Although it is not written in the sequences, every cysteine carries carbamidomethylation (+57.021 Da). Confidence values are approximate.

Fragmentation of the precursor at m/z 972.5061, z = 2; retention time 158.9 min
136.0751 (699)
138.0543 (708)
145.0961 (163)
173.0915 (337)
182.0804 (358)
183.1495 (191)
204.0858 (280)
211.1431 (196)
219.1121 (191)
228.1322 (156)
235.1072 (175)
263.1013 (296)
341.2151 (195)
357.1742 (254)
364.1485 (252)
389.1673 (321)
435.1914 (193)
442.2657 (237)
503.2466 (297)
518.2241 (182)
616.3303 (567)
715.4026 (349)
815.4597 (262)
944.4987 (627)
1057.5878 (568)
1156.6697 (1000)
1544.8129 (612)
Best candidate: IKAEPLYELVTATDFAY (prob. 0.99)
Modified residues: none; Formula: C92H138N18O28; Theoretical neutral mass: 1942.9928 Da; Precursor mass error: +2.5 ppm; Share of listed intensity explained: 80%; Backbone bonds with an ion: 8 of 16; Measured neutral mass: 1942.998 Da; Cleavage: one end was not made by the enzyme; Order taken from the database: I1-E4, P5-Y7, T11-T13, F15-A16
Annotation:
136.0751 (699) "immonium Y"
138.0543 (708) "none"
145.0961 (163) "internal-TA-CO"
173.0915 (337) "internal-TA"
182.0804 (358) "y(1)"
183.1495 (191) "internal-PL-CO"
204.0858 (280) "none"
211.1431 (196) "internal-PL"
219.1121 (191) "internal-FA"
228.1322 (156) "none"
235.1072 (175) "y(2)-H2O"
263.1013 (296) "internal-DF"
341.2151 (195) "none"
357.1742 (254) "none"
364.1485 (252) "internal-TDF"
389.1673 (321) "internal-TATD"
435.1914 (193) "none"
442.2657 (237) "b(4)"
503.2466 (297) "internal-EPLY"
518.2241 (182) "none"
616.3303 (567) "internal-PLYEL"
715.4026 (349) "b(13)^2"
815.4597 (262) "b(7)"
944.4987 (627) "b(8)"
1057.5878 (568) "b(9)"
1156.6697 (1000) "b(10)"
1544.8129 (612) "b(14)"

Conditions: Enzyme: trypsin. Acquisition was done on Q Exactive Plus.